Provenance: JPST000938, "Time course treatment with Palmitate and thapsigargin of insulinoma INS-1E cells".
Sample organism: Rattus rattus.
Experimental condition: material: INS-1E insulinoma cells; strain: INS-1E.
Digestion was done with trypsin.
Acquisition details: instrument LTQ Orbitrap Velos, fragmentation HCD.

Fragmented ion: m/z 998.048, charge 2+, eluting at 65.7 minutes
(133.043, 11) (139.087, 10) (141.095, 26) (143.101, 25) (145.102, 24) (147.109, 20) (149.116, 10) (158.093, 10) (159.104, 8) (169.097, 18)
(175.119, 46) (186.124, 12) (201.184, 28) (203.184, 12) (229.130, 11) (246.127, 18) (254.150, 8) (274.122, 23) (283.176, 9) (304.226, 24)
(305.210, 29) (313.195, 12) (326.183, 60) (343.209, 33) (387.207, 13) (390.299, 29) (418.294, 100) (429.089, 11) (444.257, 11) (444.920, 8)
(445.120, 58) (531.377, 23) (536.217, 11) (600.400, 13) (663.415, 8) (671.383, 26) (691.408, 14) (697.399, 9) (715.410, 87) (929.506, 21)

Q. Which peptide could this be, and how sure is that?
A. (+304.21)-ILC(+57.02)LFDVDGTLTPAR
ID confidence: almost certain, 99%

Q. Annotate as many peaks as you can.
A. {"418.294": "b1", "715.410": "y7", "326.183": "y3-NH3", "175.119": "y1", "343.209": "y3", "390.299": "a1", "305.210": "whole tag", "274.122": "int. LC(+57.02)", "531.377": "b2", "929.506": "y9", "169.097": "int. PA", "246.127": "int. LC(+57.02)-CO", "691.408": "b3", "387.207": "int. LC(+57.02)L", "444.257": "y4", "133.043": "imm C(cam)", "229.130": "y2-NH3", "536.217": "int. C(+57.02)LFD", "158.093": "y1-NH3", "697.399": "y7-H2O", "663.415": "a3"}

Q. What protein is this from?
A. Phosphomannomutase (Pmm1, A6HT35, Rattus norvegicus), residues 14 to 28.